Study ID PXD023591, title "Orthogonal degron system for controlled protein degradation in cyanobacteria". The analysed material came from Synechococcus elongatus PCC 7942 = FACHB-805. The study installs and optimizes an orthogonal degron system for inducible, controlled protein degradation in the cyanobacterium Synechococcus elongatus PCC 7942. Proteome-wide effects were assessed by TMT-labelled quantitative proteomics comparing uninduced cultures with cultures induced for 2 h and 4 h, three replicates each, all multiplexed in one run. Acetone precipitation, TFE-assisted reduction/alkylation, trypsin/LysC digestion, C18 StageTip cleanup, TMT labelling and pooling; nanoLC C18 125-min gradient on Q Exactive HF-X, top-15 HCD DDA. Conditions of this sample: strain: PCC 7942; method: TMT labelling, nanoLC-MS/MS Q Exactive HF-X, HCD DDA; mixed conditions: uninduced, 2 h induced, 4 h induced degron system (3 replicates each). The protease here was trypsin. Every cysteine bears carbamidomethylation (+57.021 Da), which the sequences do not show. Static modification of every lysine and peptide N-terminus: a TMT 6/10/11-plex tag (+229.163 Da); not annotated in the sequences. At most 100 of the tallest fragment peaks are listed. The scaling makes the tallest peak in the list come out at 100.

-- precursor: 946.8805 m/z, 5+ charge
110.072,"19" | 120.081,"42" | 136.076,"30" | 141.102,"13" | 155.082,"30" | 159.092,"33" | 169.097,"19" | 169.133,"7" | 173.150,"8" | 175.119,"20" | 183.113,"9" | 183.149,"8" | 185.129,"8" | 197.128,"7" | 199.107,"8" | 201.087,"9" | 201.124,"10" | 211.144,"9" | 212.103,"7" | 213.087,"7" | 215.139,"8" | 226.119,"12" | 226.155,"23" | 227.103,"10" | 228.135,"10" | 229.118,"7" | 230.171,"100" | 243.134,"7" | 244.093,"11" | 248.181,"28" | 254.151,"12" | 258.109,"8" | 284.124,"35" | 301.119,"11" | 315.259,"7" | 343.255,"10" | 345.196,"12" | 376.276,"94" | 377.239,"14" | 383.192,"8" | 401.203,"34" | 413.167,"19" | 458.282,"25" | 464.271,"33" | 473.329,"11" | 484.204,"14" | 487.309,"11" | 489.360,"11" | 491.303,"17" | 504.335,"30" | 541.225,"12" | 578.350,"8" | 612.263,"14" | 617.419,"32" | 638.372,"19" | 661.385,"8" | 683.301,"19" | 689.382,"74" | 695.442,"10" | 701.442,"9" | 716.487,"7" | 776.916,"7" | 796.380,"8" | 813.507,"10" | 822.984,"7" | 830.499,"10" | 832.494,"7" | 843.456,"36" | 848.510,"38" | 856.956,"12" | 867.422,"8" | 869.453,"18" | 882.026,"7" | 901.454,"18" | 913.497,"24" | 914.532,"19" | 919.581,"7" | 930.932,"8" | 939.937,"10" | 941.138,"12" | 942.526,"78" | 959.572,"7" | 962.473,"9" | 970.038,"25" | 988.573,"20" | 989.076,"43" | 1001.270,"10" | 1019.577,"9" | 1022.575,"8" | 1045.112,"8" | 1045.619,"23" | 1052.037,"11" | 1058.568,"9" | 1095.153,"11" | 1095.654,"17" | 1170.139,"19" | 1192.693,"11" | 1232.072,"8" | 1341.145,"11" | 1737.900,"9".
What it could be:
* FSPQPGVPADEAGAAIAAESSTGTWTTVWTDLLTDM[Oxidation]DRYK, good
Chemical formula: C204[13C]8H323N49[15N]2O69S
Calculated monoisotopic mass: 4729.3263 Da
Source protein: Ribulose bisphosphate carboxylase large chain (cbbL, Q31NB3)
Residues: 39-78
Species: Synechococcus elongatus
Neutral mass: 4729.366 Da
Order not fixed by the main ion series: P3-Q4, P5-G6, P8-I16, A17-W25, T26-V28, W29-D37, R38-Y39
Labelled peaks: y1 376.276; y3 695.442; y12^2 901.454; y15^2 1052.037; b1 377.239; b2 464.271; b4 689.382; b6 843.456; b7 942.526; b16 1737.900; y12-CH4SO^2 869.453; a4 661.385; a7 914.532; int PGV 254.151; int EAG 258.109; int PAD 284.124; int VPAD 383.192; int PADE 413.167; int PADEA 484.204; int PADEAG 541.225; Imm-F 120.081; Imm-Y 136.076; Imm-W 159.092; tag ion 230.171